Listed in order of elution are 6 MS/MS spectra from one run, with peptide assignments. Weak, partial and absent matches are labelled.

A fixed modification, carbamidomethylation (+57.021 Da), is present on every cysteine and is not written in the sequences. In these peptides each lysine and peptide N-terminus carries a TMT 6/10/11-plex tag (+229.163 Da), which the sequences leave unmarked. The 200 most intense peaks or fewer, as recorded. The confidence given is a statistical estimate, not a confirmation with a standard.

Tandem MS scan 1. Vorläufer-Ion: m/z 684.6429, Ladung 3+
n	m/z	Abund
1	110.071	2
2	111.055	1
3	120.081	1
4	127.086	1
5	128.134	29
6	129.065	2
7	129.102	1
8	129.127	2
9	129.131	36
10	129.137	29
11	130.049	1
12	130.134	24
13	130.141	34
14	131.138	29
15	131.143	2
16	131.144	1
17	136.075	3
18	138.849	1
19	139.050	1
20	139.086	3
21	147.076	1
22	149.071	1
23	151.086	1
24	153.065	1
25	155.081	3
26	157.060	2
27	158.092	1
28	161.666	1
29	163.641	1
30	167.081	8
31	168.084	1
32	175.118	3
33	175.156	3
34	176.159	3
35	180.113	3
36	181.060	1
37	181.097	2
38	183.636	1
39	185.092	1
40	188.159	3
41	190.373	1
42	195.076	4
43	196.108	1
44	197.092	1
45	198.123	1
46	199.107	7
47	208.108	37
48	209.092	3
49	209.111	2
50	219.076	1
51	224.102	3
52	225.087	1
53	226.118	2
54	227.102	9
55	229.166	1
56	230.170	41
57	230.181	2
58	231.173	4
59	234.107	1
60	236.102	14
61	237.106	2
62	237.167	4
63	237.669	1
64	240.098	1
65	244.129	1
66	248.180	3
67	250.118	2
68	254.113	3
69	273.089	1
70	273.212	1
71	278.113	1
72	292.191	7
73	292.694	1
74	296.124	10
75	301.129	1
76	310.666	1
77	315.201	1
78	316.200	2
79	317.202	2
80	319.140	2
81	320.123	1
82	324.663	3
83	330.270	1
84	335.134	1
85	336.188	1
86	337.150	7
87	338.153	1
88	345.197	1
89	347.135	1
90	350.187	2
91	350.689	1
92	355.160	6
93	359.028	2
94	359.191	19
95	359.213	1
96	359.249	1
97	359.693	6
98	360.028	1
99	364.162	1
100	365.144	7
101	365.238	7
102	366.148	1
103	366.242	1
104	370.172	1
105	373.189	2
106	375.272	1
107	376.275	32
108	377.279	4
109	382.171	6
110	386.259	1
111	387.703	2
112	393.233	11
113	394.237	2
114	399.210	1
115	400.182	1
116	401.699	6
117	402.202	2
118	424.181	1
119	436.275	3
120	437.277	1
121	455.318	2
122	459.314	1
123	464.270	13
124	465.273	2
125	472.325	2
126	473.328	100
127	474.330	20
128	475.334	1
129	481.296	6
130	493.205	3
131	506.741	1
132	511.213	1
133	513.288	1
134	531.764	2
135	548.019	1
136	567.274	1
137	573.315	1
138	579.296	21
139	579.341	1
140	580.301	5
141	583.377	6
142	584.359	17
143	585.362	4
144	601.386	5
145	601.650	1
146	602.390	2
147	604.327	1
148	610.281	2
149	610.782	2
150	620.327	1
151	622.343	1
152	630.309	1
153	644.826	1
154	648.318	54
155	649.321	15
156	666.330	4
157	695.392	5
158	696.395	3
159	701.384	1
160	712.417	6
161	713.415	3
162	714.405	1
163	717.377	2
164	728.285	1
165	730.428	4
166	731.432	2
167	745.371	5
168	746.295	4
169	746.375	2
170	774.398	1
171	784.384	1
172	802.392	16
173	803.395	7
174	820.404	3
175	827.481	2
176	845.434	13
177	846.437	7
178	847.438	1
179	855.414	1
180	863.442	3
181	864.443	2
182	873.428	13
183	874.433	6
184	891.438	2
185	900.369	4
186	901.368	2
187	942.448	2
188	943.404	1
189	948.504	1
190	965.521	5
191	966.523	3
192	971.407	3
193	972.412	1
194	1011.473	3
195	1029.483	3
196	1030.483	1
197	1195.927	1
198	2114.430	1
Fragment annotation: 127.086 internal PG-CO | 128.134 reporter ion | 129.065 internal GA | 129.127 reporter ion | 129.131 reporter ion | 129.137 reporter ion | 130.134 reporter ion | 130.141 reporter ion | 131.138 reporter ion | 131.143 reporter ion | 131.144 reporter ion | 136.075 immonium Y | 155.081 internal PG | 198.123 internal QP-CO | 199.107 internal PE-CO | 209.092 internal PE-H2O | 226.118 internal QP | 227.102 internal PE | 230.170 intact tag | 231.173 intact tag isotope | 237.167 y2^2+ | 237.669 y2^2+ isotope | 337.150 internal PEQ-H2O | 338.153 internal PEQ-H2O isotope | 355.160 internal PEQ | 359.249 y1-NH3 | 365.238 a1 | 366.242 a1 isotope | 376.275 y1 | 377.279 y1 isotope | 393.233 b1 | 394.237 b1 isotope | 436.275 a2 | 437.277 a2 isotope | 455.318 y2-H2O | 464.270 b2 | 465.273 b2 isotope | 473.328 y2 | 474.330 y2 isotope | 475.334 y2 2nd isotope | 579.296 b3 | 580.301 b3 isotope | 583.377 y3-H2O | 584.359 y3-NH3 | 585.362 y3-NH3 isotope | 601.386 y3 | 602.390 y3 isotope | 648.318 b4-H3PO4 | 649.321 b4-H3PO4 isotope | 712.417 y4-H2O | 713.415 y4-H2O isotope | 728.285 b4-H2O | 730.428 y4 | 731.432 y4 isotope | 745.371 b5-H3PO4 | 746.295 b4 | 746.375 b5-H3PO4 isotope | 802.392 b6-H3PO4 | 803.395 b6-H3PO4 isotope | 827.481 y5 | 873.428 b7-H3PO4 | 874.433 b7-H3PO4 isotope | 900.369 b6 | 901.368 b6 isotope | 971.407 b7 | 972.412 b7 isotope
Best candidate: YADS(+79.97)PGASS(+79.97)PEQPK
Certainty: 85%
Not ruled out: YADS(+79.97)PGAS(+79.97)SPEQPK (prob. 15%)
Mods: phosphorylation on S4 and phosphorylation on S9 | Matched intensity: 67% | From protein: ETS-related transcription factor Elf-1 (ELF1, P32519) | Measured neutral mass: 2050.907 Da | Residues whose order the peaks leave open: P5-G6, S8-S9

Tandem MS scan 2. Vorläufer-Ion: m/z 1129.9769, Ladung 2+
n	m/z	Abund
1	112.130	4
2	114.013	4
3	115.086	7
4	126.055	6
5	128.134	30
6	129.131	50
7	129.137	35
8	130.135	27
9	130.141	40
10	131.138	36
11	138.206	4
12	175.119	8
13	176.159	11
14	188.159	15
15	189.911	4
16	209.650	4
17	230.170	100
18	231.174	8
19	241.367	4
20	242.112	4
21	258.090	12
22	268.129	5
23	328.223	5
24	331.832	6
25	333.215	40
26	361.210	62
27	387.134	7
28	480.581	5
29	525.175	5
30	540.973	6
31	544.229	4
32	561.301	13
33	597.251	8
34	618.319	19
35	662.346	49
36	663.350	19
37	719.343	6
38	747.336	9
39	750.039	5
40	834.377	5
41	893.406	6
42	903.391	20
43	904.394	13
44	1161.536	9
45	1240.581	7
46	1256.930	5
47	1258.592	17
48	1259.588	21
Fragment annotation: 128.134 reporter ion | 129.131 reporter ion | 129.137 reporter ion | 130.135 reporter ion | 130.141 reporter ion | 131.138 reporter ion | 175.119 y1 | 230.170 intact tag | 231.174 intact tag isotope | 258.090 internal PC | 333.215 a1 | 361.210 b1 | 387.134 internal PCE | 561.301 y5 | 597.251 internal PPESAD | 662.346 y6 | 663.350 y6 isotope | 719.343 a4 | 747.336 b4 | 903.391 b6-H3PO4 | 904.394 b6-H3PO4 isotope | 1161.536 y11 | 1240.581 y12-H2O | 1258.592 y12 | 1259.588 y12 isotope
Best candidate: MPCESS(+79.97)PPESADTPTSTR
Certainty: 85%
Mods: phosphorylation on S6 | Matched intensity: 82% | From protein: Proliferation marker protein Ki-67 (MKI67, P46013) | Measured neutral mass: 2257.939 Da | Residues whose order the peaks leave open: P2-E4, S5-S6, P8-D12, P14-T17

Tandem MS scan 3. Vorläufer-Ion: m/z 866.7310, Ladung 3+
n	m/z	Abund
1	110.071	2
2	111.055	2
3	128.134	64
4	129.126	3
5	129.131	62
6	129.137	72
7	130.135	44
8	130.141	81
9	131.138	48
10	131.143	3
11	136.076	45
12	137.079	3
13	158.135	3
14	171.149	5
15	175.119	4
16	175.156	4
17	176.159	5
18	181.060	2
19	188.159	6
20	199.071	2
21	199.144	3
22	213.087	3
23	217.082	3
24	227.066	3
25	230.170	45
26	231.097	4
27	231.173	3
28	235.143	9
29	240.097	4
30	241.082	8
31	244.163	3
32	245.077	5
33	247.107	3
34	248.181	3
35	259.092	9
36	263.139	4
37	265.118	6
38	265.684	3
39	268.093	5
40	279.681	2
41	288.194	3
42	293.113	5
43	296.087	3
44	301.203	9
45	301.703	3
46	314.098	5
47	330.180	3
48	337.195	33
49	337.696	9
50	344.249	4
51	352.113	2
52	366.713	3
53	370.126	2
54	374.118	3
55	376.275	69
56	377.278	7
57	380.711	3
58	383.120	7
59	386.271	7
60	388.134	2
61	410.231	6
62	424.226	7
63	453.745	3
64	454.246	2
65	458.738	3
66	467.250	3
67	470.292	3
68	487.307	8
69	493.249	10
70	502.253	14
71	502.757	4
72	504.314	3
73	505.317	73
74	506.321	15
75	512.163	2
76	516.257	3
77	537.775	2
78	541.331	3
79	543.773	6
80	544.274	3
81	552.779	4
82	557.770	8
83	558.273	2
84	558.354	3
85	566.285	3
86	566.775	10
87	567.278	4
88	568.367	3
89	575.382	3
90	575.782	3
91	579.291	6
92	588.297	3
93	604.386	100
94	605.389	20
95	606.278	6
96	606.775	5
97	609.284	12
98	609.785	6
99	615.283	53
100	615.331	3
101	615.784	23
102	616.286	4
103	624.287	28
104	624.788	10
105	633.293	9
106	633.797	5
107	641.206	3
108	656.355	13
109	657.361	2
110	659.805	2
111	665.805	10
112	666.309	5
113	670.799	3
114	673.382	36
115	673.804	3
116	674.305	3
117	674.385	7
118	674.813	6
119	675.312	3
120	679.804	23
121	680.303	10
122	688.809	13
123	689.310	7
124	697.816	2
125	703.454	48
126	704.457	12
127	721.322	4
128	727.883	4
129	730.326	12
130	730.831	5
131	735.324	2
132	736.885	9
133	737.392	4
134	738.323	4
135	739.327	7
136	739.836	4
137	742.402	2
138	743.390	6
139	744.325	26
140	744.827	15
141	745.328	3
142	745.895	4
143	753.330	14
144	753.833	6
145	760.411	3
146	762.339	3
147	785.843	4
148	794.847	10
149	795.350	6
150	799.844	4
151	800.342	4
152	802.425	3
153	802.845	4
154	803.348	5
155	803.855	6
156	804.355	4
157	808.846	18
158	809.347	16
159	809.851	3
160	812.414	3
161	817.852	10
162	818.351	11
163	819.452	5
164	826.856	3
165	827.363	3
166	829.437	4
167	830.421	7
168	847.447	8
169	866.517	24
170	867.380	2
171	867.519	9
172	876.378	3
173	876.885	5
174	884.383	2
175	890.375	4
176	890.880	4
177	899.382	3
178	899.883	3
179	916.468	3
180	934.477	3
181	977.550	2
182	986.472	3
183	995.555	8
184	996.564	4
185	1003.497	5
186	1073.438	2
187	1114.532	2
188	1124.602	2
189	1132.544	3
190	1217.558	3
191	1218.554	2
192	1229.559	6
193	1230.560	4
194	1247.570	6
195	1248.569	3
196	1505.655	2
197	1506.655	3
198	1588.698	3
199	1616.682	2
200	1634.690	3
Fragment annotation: 128.134 reporter ion | 129.126 reporter ion | 129.131 reporter ion | 129.137 reporter ion | 130.135 reporter ion | 130.141 reporter ion | 131.138 reporter ion | 131.143 reporter ion | 136.076 immonium Y | 137.079 immonium Y isotope | 171.149 internal VV-CO | 199.144 internal VV | 217.082 internal ED-CO | 227.066 internal ED-H2O | 230.170 intact tag | 231.097 internal EE-CO | 231.173 intact tag isotope | 235.143 internal YV-CO | 241.082 internal EE-H2O | 244.163 b2^2+ | 245.077 internal ED | 259.092 internal EE | 263.139 internal YV | 265.118 internal EY-CO | 279.681 b3^2+ | 293.113 internal EY | 337.195 b4^2+ | 337.696 b4^2+ isotope | 370.126 internal EEE-H2O | 374.118 internal EDE | 376.275 y1 | 377.278 y1 isotope | 380.711 b5^2+ | 386.271 b1 | 388.134 internal EEE | 424.226 b6^2+ | 458.738 b7-H2O^2+ | 470.292 b2-NH3 | 487.307 y2-H2O | 502.253 b8-H3PO4^2+ | 502.757 b8-H3PO4^2+ isotope | 505.317 y2 | 506.321 y2 isotope | 541.331 b3-NH3 | 558.354 b3 | 566.775 b9-H3PO4^2+ | 567.278 b9-H3PO4^2+ isotope | 604.386 y3 | 605.389 y3 isotope | 624.287 b10-H3PO4^2+ | 624.788 b10-H3PO4^2+ isotope | 656.355 b4-NH3 | 657.361 b4-NH3 isotope | 673.382 b4 | 674.385 b4 isotope | 688.809 b11-H3PO4^2+ | 689.310 b11-H3PO4^2+ isotope | 703.454 y4 | 704.457 y4 isotope | 742.402 b5-H2O | 743.390 b5-NH3 | 753.330 b12-H3PO4^2+ | 753.833 b12-H3PO4^2+ isotope | 760.411 b5 | 817.852 b13-H3PO4^2+ | 818.351 b13-H3PO4^2+ isotope | 819.452 a6 | 829.437 b6-H2O | 830.421 b6-NH3 | 847.447 b6 | 876.378 y12^2+ | 876.885 y12^2+ isotope | 899.382 b14-H3PO4^2+ | 899.883 b14-H3PO4^2+ isotope | 916.468 b7-H2O | 934.477 b7 | 977.550 y6-H2O | 995.555 y6 | 996.564 y6 isotope | 1003.497 b8-H3PO4 | 1124.602 y7 | 1132.544 b9-H3PO4 | 1247.570 b10-H3PO4 | 1248.569 b10-H3PO4 isotope | 1505.655 b12-H3PO4 | 1506.655 b12-H3PO4 isotope | 1634.690 b13-H3PO4
Best candidate: RTADSSSS(+79.97)EDEEEYVVEK
Certainty: 80%
Not ruled out: RTADSSS(+79.97)SEDEEEYVVEK (prob. 20%)
From protein: Chromobox protein homolog 5 (CBX5, P45973) | Measured neutral mass: 2597.171 Da

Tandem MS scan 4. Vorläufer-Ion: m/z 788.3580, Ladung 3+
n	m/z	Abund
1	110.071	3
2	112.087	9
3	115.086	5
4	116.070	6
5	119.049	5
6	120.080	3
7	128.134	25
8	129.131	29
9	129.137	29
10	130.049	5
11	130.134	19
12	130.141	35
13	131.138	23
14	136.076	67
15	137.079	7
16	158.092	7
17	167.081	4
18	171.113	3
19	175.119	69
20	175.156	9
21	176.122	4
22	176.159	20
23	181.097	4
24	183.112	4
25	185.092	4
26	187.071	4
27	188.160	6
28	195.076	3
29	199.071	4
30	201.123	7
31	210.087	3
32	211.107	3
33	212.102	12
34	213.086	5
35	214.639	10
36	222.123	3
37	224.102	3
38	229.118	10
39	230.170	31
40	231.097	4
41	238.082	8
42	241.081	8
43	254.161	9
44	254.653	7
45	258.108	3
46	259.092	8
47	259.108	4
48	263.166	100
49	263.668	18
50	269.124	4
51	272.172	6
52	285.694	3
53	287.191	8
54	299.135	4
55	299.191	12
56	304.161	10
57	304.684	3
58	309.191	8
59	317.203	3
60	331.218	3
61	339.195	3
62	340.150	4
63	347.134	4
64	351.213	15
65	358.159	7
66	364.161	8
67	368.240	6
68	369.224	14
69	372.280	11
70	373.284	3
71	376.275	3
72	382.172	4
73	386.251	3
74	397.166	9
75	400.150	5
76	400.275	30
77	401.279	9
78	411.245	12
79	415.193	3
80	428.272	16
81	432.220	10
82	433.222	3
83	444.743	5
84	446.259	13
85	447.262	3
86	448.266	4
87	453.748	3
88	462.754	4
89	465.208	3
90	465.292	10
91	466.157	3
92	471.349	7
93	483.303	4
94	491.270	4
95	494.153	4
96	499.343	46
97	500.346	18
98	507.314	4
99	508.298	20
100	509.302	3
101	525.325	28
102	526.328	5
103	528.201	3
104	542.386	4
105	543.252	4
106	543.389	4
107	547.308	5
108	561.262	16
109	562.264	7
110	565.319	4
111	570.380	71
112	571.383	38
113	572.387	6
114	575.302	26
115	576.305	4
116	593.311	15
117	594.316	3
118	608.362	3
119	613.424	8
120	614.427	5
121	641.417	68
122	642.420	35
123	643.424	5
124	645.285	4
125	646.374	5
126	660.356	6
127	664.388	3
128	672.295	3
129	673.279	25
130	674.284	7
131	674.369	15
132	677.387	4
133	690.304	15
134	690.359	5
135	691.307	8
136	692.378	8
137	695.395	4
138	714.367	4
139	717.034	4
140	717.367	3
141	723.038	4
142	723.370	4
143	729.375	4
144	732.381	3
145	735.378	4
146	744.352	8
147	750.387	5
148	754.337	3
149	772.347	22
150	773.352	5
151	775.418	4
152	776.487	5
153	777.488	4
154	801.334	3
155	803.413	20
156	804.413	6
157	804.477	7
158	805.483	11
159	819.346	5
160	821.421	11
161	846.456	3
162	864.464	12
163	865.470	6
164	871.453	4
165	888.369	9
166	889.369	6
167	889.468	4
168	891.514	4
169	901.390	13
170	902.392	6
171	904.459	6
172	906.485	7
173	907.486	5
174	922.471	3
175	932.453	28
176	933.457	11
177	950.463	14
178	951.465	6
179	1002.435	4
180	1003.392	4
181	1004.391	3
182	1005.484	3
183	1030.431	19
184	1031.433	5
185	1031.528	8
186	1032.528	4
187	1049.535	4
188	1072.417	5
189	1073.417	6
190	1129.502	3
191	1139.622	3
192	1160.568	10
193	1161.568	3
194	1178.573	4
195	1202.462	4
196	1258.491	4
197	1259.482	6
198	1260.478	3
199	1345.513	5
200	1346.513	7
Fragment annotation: 112.087 immonium R-NH3 | 120.080 immonium F | 128.134 reporter ion | 129.131 reporter ion | 129.137 reporter ion | 130.134 reporter ion | 130.141 reporter ion | 131.138 reporter ion | 158.092 y1-NH3 | 175.119 y1 | 176.122 y1 isotope | 214.639 y3^2+ | 230.170 intact tag | 254.653 y4-NH3^2+ | 263.166 y4^2+ | 263.668 y4^2+ isotope | 299.135 internal PNS | 304.684 y5-H3PO4^2+ | 331.218 y2 | 340.150 internal EVE-H2O | 351.213 internal PPR | 358.159 internal EVE | 397.166 b1 | 411.245 y3-NH3 | 428.272 y3 | 446.259 b2-H3PO4 | 447.262 b2-H3PO4 isotope | 453.748 y8-H3PO4^2+ | 507.314 y4-H2O | 508.298 y4-NH3 | 509.302 y4-NH3 isotope | 525.325 y4 | 526.328 y4 isotope | 575.302 b3-H3PO4 | 576.305 b3-H3PO4 isotope | 608.362 y5-H3PO4 | 645.285 a3 | 673.279 b3 | 674.284 b3 isotope | 674.369 b4-H3PO4 | 695.395 y6-H3PO4 | 744.352 a4 | 754.337 b4-H2O | 772.347 b4 | 773.352 b4 isotope | 803.413 b5-H3PO4 | 804.413 b5-H3PO4 isotope | 901.390 b5 | 902.392 b5 isotope | 906.485 y8-H3PO4 | 907.486 y8-H3PO4 isotope | 932.453 b6-H3PO4 | 933.457 b6-H3PO4 isotope | 1002.435 a6 | 1030.431 b6 | 1031.433 b6 isotope | 1031.528 b7-H3PO4 | 1032.528 b7-H3PO4 isotope | 1129.502 b7 | 1160.568 b8-H3PO4 | 1161.568 b8-H3PO4 isotope
Best candidate: S(+79.97)FEVEEVETPNST(+79.97)PPRR
Certainty: 80%
Not ruled out: S(+79.97)FEVEEVETPNS(+79.97)TPPRR (prob. 10%); S(+79.97)FEVEEVET(+79.97)PNSTPPRR (prob. 5%)
From protein: Septin-9 (SEPTIN9, Q9UHD8) | Measured neutral mass: 2362.052 Da

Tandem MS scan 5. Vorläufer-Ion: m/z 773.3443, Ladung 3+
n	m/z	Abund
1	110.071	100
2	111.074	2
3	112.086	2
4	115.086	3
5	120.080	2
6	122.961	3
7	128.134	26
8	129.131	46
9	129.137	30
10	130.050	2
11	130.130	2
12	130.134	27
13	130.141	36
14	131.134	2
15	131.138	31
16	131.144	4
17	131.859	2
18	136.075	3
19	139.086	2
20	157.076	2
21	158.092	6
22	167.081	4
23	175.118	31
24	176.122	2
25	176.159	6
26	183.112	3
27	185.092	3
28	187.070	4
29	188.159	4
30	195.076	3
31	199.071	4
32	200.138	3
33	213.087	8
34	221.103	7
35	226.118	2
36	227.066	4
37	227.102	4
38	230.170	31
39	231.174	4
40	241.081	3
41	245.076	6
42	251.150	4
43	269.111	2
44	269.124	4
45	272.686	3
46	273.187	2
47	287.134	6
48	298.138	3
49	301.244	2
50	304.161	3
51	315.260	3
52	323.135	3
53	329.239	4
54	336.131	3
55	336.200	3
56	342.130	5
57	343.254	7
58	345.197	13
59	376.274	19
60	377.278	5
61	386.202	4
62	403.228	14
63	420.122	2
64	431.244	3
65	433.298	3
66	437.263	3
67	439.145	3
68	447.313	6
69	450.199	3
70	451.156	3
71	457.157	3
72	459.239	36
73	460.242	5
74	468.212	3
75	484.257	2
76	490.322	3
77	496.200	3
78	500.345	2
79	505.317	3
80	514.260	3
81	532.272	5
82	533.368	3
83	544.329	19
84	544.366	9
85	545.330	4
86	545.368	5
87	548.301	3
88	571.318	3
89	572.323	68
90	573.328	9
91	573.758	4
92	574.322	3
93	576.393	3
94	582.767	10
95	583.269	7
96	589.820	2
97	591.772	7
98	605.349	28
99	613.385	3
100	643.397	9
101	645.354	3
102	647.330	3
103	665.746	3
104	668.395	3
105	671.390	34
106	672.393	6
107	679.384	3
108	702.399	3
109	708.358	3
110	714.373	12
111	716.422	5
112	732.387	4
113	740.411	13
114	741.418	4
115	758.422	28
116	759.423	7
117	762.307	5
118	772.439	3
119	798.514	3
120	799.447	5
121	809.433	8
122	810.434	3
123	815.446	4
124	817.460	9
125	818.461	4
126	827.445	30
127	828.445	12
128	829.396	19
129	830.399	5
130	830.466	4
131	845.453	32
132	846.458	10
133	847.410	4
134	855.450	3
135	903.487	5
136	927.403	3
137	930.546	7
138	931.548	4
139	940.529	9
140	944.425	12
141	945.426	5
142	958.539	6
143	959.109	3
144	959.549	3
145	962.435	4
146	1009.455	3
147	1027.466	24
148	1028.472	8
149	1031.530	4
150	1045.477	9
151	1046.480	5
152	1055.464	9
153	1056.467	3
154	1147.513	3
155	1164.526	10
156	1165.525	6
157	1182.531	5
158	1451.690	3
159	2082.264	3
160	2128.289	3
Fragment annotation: 110.071 immonium H | 111.074 immonium H isotope | 112.086 immonium R-NH3 | 128.134 reporter ion | 129.131 reporter ion | 129.137 reporter ion | 130.130 reporter ion | 130.134 reporter ion | 130.141 reporter ion | 131.134 reporter ion | 131.138 reporter ion | 131.144 reporter ion | 158.092 y1-NH3 | 175.118 y1 | 176.122 y1 isotope | 230.170 intact tag | 231.174 intact tag isotope | 251.150 internal IH | 287.134 y2-NH3 | 304.161 y2 | 345.197 b1 | 386.202 y3-NH3 | 403.228 y3 | 431.244 a2 | 459.239 b2 | 460.242 b2 isotope | 514.260 y4-H2O | 532.272 y4 | 544.329 a3 | 545.330 a3 isotope | 572.323 b3 | 573.328 b3 isotope | 591.772 y10-H3PO4^2+ | 643.397 a4 | 645.354 y5 | 671.390 b4 | 672.393 b4 isotope | 714.373 y6-H2O | 732.387 y6 | 740.411 b5-H2O | 741.418 b5-H2O isotope | 758.422 b5 | 759.423 b5 isotope | 827.445 b6-H3PO4 | 828.445 b6-H3PO4 isotope | 829.396 y7-H2O | 830.399 y7-H2O isotope | 847.410 y7 | 940.529 b7-H3PO4 | 944.425 y8-H2O | 945.426 y8-H2O isotope | 962.435 y8 | 1045.477 y9-H3PO4 | 1046.480 y9-H3PO4 isotope | 1182.531 y10-H3PO4
Best candidate: DNLVSS(+79.97)IHT(+79.97)DDSLEVER
Certainty: 75%
Not ruled out: DNLVSS(+79.97)IHTDDS(+79.97)LEVER (prob. 10%); DNLVSSIHT(+79.97)DDS(+79.97)LEVER (prob. 5%); DNLVS(+79.97)SIHT(+79.97)DDSLEVER (prob. 5%)
From protein: Zinc finger MYM-type protein 4 (ZMYM4, Q5VZL5) | Measured neutral mass: 2317.011 Da

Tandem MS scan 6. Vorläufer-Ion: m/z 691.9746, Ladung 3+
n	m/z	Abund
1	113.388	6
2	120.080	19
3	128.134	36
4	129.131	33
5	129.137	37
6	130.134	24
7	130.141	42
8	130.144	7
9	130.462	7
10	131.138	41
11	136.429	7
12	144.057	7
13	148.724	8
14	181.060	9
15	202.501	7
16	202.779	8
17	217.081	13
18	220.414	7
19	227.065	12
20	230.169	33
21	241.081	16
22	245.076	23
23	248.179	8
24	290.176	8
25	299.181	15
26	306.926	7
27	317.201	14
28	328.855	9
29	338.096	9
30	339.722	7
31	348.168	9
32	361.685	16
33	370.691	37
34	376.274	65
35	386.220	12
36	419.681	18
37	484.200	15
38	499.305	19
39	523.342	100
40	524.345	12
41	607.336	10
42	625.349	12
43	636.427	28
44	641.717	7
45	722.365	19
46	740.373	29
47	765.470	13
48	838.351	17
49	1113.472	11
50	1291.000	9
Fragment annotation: 120.080 immonium F | 128.134 reporter ion | 129.131 reporter ion | 129.137 reporter ion | 130.134 reporter ion | 130.141 reporter ion | 130.144 reporter ion | 131.138 reporter ion | 217.081 internal DE-CO | 227.065 internal DE-H2O | 230.169 intact tag | 245.076 internal DE | 317.201 b1 | 376.274 y1 | 386.220 b2-H3PO4 | 484.200 b2 | 499.305 b3-H3PO4 | 523.342 y2 | 524.345 y2 isotope | 636.427 y3 | 765.470 y4 | 838.351 b6-H3PO4
Best candidate: SS(+79.97)LS(+79.97)GDEEDELFK
Certainty: 95%
Mods: phosphorylation on S2 and phosphorylation on S4 | Matched intensity: 66% | From protein: FK506-binding protein 15 (FKBP15, Q5T1M5) | Measured neutral mass: 2072.902 Da | Residues whose order the peaks leave open: L3-D9

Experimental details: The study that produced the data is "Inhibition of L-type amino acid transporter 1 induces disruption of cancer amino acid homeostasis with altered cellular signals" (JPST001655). Species of origin: Homo sapiens. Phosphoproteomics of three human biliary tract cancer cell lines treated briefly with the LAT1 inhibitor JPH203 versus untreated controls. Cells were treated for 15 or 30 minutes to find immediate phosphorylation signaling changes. Sample details: material: biliary tract cancer cells; strain: KKU-100; time: 30 min; extract: Fe(III)-IMAC phosphopeptide enrichment. Protease: trypsin. These spectra were measured on Q Exactive.